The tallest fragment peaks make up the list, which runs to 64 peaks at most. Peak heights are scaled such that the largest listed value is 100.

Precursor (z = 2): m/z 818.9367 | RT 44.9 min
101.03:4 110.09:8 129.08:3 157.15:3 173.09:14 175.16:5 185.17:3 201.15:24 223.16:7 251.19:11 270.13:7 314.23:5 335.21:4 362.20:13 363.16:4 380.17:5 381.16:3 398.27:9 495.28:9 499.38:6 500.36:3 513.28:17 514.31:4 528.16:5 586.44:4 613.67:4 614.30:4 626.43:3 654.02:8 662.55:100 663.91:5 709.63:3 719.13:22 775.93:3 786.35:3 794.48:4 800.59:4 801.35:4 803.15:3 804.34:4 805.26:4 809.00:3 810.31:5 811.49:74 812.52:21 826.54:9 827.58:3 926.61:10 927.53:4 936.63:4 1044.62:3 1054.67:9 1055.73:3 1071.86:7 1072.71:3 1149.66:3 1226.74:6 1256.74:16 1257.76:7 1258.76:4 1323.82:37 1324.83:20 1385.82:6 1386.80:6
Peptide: SLLPGDKDPQSPLNR
P(correct): 99%
Competing matches: nothing close
Theoretical neutral mass: 1635.8580 Da; Backbone bonds with an ion: 9 of 14; From protein: Uncharacterized protein (TGME49_234270, S8GEH3); Residues: 1168-1182; Species: Toxoplasma gondii; Order not fixed by the main ion series: S1-L2, G5-D6, P9-Q10, P12-N14
Ions assigned: 157.15 y1-H2O, 173.09 a2, 175.16 y1, 201.15 b2, 314.23 b3, 499.38 y4, 586.44 y5, 662.55 y12++, 719.13 y13++, 794.48 y7-NH3, 811.49 y7, 812.52 y7 iso1, 826.54 b8, 827.58 b8 iso1, 926.61 y8, 927.53 y8 iso1, 1054.67 y9, 1055.73 y9 iso1, 1226.74 y11, 1323.82 y12, 1324.83 y12 iso1

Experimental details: Organism(s): Toxoplasma gondii. Protein cleavage by trypsin. Tandem mass spectra were obtained on Orbitrap Eclipse. Expect fragment mass errors of up to 0.5 m/z.